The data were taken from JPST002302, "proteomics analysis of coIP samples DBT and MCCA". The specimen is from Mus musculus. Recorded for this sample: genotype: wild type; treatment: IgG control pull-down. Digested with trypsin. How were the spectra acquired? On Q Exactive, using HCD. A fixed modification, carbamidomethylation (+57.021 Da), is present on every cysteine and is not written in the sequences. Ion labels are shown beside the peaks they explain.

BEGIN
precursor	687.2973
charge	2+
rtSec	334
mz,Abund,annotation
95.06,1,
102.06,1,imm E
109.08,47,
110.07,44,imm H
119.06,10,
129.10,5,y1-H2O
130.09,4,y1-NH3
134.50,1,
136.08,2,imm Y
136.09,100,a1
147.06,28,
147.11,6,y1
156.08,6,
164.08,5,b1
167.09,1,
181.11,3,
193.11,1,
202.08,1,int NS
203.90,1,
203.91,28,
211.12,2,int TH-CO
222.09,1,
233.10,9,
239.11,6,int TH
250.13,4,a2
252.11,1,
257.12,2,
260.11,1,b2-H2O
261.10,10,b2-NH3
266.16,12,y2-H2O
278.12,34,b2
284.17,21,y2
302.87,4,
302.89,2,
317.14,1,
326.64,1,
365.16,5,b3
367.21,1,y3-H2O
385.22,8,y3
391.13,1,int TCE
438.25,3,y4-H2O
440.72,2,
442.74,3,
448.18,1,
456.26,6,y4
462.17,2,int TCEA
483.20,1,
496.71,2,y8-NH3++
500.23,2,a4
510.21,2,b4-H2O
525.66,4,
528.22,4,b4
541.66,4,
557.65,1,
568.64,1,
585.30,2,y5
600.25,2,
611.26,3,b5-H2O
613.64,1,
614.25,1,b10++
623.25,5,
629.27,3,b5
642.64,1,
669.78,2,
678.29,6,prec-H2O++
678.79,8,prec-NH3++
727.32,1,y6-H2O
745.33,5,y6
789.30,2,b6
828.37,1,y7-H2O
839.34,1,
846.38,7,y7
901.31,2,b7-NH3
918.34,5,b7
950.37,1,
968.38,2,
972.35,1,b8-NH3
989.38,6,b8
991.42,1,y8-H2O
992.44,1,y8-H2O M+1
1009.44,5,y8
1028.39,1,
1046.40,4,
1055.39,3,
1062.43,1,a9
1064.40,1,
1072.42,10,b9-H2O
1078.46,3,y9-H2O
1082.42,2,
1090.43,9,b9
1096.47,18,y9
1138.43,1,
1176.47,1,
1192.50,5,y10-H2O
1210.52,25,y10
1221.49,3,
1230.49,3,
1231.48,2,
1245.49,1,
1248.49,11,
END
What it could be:
1. (+26)-HNSYTCEATHK 0.75